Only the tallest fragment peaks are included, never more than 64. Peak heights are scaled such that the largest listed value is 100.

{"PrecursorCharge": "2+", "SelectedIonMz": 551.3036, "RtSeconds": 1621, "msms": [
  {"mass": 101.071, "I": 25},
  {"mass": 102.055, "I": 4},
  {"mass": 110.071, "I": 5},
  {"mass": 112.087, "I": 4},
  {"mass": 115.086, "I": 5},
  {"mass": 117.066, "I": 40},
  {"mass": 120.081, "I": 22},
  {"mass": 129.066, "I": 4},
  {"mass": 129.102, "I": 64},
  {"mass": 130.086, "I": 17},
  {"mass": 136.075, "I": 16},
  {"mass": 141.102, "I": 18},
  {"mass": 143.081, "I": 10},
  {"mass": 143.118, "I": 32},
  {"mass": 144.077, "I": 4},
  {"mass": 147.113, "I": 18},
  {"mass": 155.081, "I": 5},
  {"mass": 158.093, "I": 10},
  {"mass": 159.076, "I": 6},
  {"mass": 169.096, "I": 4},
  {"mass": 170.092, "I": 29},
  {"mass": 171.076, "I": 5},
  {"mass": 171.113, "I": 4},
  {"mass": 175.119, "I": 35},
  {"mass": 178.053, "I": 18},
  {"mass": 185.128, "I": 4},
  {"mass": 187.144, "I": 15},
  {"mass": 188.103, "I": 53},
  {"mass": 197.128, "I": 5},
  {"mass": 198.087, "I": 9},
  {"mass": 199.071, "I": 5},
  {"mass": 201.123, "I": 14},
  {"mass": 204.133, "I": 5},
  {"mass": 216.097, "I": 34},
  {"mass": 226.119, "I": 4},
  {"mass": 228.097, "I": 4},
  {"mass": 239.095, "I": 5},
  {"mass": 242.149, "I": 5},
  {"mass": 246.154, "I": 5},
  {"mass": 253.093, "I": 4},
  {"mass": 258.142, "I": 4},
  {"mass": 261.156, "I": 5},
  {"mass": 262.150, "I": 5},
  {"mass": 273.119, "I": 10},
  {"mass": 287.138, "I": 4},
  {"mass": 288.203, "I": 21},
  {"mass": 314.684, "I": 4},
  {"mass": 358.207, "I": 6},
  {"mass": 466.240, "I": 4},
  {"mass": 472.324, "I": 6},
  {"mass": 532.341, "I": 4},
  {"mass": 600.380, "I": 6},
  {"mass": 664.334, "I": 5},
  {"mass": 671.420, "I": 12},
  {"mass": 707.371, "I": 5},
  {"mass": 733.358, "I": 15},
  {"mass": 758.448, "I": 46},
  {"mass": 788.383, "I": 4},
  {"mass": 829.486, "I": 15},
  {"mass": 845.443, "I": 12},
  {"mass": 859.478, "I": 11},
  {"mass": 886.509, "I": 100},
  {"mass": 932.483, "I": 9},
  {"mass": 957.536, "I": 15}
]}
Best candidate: (cam)-SAGASAQLIAR
Certainty: 0.70
Competing matches: nothing close
Marked peaks: imm. Q at 101.071, imm. R-17 at 112.087, a1 at 117.066, internal AG at 129.066, y1-17 at 158.093, internal AS at 159.076, y1 at 175.119, internal IA at 185.128, a2 at 188.103, b2-18 at 198.087, b2 at 216.097, internal QL at 242.149, y2 at 246.154, b3 at 273.119, y4 at 472.324, y5 at 600.380, y6 at 671.420, y7 at 758.448, y8 at 829.486, y9 at 886.509, y10 at 957.536

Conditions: Proteolysis: trypsin. Which instrument and fragmentation? Q Exactive and HCD.